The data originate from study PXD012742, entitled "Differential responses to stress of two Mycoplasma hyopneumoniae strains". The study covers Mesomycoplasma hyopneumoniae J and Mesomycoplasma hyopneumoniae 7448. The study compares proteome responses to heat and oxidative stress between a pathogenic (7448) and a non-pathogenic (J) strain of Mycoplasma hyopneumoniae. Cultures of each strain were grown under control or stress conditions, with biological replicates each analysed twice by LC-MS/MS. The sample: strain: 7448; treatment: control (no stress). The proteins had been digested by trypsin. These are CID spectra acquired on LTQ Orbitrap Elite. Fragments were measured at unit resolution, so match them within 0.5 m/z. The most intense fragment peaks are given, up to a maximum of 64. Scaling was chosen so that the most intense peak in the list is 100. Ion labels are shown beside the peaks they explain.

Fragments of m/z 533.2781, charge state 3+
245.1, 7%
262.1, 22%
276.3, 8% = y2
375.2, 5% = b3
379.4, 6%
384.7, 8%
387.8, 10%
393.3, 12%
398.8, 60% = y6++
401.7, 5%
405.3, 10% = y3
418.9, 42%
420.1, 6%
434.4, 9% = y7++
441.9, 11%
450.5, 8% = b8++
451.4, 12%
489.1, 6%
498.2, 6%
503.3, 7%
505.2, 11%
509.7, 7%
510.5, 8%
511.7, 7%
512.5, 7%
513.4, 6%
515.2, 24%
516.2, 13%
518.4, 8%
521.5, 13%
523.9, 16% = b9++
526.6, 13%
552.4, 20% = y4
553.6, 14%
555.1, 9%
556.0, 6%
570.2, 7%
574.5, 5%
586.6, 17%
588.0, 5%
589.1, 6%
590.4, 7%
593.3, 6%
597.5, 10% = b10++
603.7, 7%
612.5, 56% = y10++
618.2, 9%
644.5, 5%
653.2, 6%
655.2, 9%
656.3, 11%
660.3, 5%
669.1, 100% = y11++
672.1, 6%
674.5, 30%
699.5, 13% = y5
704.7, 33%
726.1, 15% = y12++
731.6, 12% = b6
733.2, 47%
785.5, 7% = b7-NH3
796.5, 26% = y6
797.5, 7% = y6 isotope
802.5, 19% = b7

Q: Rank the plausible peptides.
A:
* FNINNKAPFFETR [0.99]

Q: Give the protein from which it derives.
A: Uncharacterized protein (MHJ_0444, Q4A9P1, Mesomycoplasma hyopneumoniae), residues 185 to 197.

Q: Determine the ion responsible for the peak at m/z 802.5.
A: m/z 802.5 is b7: the first 7 residues (FNINNKA), charge 1+.

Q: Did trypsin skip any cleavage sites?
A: Missed cleavages: 1; C-terminal to K6.

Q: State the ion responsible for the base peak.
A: At m/z 669.1 the ion is y11++, which denotes the last 11 residues (INNKAPFFETR), charge 2+.